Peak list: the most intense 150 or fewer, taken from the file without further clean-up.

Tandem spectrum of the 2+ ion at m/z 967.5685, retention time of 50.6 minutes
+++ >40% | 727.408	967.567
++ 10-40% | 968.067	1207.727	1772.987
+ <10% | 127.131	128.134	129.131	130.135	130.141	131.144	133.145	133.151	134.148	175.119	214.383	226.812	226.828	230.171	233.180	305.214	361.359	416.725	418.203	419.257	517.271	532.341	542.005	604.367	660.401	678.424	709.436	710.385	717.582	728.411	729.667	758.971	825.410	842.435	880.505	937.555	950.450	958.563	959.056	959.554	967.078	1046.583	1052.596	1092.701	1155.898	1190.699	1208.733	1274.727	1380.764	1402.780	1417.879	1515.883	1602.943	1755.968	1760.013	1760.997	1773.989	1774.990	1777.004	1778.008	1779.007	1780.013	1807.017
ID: (+304.21)-NLQK(+304.21)DPIVQDR, probability 99%
Formula: C72[13C]14H146N20[15N]4O25
Theoretical neutral mass: 1933.1242 Da
Precursor neutral mass: 1933.122 Da
Stretches of unproven order: P6-I7, Q9-D10
Peak labels:
reporter ion 127.131
reporter ion 128.134
reporter ion 129.131
reporter ion 130.135
reporter ion 130.141
reporter ion 131.144
reporter ion 133.145
reporter ion 133.151
reporter ion 134.148
y1+ 175.119
intact tag 305.214
y3+ 418.203
b1+ 419.257
y4+ 517.271
b2+ 532.341
b5++ 604.367
b3+ 660.401
b7++ 709.436
y6-NH3+ 710.385
y6+ 727.408
y6+ 13C 728.411
b8++ 758.971
y7-NH3+ 825.410
y7+ 842.435
b10++ 880.505
p-H2O++ 958.563
p-NH3++ 959.056
p-NH3++ 13C 959.554
p++ 967.567
p++ 13C 968.067
b4+ 1092.701
b5-NH3+ 1190.699
b5+ 1207.727
b5+ 13C 1208.733
y8+ 1274.727
y10+ 1515.883
b10+ 1760.013

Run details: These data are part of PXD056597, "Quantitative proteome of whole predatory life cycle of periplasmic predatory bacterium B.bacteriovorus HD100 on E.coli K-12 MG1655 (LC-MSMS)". The biological source of the sample is Bdellovibrio bacteriovorus HD100. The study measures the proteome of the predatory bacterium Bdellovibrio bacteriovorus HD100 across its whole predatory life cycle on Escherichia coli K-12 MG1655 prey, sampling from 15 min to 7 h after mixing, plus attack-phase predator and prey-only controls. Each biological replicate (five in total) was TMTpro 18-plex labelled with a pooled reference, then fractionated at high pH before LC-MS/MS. Enzymatic digestion was performed using trypsin. The spectra were recorded on Orbitrap Fusion Lumos.